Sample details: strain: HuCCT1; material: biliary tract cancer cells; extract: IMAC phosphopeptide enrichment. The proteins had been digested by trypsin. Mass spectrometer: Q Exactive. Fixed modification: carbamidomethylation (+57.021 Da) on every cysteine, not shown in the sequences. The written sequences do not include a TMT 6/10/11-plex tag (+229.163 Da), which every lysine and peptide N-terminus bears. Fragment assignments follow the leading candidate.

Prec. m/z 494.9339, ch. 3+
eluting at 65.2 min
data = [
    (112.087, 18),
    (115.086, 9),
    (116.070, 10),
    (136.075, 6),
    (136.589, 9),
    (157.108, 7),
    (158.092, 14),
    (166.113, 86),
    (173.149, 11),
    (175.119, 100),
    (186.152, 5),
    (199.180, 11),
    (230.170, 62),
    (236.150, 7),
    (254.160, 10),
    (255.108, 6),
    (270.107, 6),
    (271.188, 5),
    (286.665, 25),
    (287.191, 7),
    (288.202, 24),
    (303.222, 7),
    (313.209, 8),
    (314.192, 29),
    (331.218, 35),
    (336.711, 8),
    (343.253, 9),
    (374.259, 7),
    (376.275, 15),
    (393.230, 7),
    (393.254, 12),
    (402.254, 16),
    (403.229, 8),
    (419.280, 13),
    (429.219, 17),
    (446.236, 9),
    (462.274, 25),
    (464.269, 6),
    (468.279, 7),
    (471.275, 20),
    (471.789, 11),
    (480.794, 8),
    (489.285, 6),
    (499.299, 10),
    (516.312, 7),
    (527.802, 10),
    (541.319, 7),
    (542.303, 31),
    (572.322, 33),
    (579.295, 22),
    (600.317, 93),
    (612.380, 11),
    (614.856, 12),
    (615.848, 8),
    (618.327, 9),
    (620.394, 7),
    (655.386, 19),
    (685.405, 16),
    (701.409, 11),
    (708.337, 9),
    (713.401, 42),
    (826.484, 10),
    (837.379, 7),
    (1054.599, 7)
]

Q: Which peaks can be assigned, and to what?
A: y1 at 175.119, b4-H3PO4 at 600.317, y2^2 at 166.113, whole tag at 230.170, b5-H3PO4 at 713.401, b1 at 331.218, y4-NH3 at 542.303, y2-NH3 at 314.192, prec-H3PO4^3 at 462.274, b3-H3PO4 at 471.275, y5-NH3 at 655.386, immonium R-NH3 at 112.087, y3-NH3 at 429.219, b2 at 402.254, y1-NH3 at 158.092, y6^2 at 393.254, y9-H3PO4^2 at 527.802, b6-H3PO4 at 826.484, y5^2 at 336.711, y2-H2O at 313.209, b8-H3PO4 at 1054.599, y4-H2O at 541.319, y1-H2O at 157.108, a1 at 303.222, a2 at 374.259

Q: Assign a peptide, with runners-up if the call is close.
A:
1) TAS[Phospho]ELLLDRR (almost certain)